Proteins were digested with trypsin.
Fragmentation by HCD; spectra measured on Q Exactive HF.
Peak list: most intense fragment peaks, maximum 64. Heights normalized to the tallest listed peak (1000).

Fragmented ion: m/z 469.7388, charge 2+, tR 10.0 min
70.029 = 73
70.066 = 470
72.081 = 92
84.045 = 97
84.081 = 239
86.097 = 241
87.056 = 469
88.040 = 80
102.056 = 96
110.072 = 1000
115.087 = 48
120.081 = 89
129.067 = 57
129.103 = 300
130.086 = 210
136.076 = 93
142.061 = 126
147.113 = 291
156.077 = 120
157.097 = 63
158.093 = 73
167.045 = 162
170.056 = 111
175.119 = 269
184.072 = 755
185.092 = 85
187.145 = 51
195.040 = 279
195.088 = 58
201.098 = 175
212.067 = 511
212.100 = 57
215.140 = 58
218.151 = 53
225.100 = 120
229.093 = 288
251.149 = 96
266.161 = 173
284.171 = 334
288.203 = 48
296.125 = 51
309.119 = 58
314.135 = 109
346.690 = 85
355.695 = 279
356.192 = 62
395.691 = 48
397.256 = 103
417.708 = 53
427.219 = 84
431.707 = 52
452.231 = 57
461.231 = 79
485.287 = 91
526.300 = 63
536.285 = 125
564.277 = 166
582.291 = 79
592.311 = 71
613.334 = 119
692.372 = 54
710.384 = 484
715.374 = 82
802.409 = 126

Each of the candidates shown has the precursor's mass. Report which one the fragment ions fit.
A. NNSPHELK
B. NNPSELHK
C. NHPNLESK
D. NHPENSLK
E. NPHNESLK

Answer B: NNPSELHK. A count of matched b and y ions gives 5 for A, 8 for B, 1 for C, 1 for D and 2 for E.

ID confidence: 0.99
Explained peaks:
70.066 P immonium
84.045 E-H2O immonium
84.081 K-NH3 immonium
86.097 L/I immonium
87.056 a1
102.056 E immonium
110.072 H immonium
129.103 y1-H2O
130.086 y1-NH3
147.113 y1
157.097 int. PS-CO
185.092 int. PS
201.098 a2
212.067 b2-NH3
229.093 b2
251.149 int. LH
266.161 y2-H2O
284.171 y2
296.125 int. PSE-H2O
309.119 b3-NH3
314.135 int. PSE
346.690 y6-H2O 2+
355.695 y6 2+
397.256 y3
427.219 int. PSEL
526.300 y4
564.277 int. PSELH
613.334 y5
692.372 y6-H2O
710.384 y6